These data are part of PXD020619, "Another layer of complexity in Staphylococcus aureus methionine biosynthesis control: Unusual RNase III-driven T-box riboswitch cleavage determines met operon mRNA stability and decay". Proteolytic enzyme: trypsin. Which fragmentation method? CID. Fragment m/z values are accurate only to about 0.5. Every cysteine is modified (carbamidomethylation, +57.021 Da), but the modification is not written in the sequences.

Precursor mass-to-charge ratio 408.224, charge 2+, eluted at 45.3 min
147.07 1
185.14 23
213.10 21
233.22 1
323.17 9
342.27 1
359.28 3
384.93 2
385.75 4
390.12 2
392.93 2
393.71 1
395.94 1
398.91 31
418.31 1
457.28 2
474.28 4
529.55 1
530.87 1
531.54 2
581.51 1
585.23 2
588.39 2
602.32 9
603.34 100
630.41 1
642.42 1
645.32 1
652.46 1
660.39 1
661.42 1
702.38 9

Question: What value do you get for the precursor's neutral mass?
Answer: By the relation M = (m/z − 1.00728) × 2, M is 814.433 Da.

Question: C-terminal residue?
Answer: That is lysine (K).

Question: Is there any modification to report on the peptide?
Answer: Yes, a heavy SILAC label on K7.

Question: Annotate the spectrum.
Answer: y3 +GFK(+8) at 359.28, y4 +D at 474.28, y5 +E at 603.34, y6 +V at 702.38, b2 +LV at 213.10, y5-H2O at 585.23, a2 at 185.14, precursor-H2O++ at 398.91

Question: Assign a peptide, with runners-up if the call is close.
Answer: LVEDGFK(+8)
Estimated confidence: almost certain